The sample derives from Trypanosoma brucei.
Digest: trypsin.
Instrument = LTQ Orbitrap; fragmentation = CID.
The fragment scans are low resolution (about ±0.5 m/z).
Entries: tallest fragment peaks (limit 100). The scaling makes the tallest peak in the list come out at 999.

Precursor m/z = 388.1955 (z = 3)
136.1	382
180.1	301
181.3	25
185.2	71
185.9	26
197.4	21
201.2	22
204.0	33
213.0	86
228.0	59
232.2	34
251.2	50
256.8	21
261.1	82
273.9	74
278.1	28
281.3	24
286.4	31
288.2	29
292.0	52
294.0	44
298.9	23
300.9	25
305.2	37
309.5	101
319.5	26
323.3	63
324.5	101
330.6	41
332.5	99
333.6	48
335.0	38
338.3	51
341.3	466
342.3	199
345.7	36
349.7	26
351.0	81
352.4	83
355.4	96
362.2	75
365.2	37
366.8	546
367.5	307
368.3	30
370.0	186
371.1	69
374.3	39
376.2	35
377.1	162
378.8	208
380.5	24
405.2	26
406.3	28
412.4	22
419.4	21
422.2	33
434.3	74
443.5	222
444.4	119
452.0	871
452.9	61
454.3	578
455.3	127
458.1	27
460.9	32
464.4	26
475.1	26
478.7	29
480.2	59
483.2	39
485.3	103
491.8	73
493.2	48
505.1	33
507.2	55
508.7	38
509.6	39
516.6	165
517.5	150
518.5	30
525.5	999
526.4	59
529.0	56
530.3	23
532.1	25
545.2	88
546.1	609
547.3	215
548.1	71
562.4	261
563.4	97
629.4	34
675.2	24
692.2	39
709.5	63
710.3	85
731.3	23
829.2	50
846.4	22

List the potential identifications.
IM(ox)GNNYIHGK (99%)

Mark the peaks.
341.3 → y3
454.3 → y4
309.5 → y5^2
731.3 → y6
452.0 → y8^2
525.5 → y9^2
261.1 → b2
546.1 → b5
355.4 → b6^2
136.1 → imm. Y
455.3 → y4+i
547.3 → b5+i

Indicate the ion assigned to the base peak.
That's y9^2 at m/z 525.5, in other words the last 9 residues (MGNNYIHGK), charge 2+.

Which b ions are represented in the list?
b2, b5 and b6.

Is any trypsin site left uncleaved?
No, none.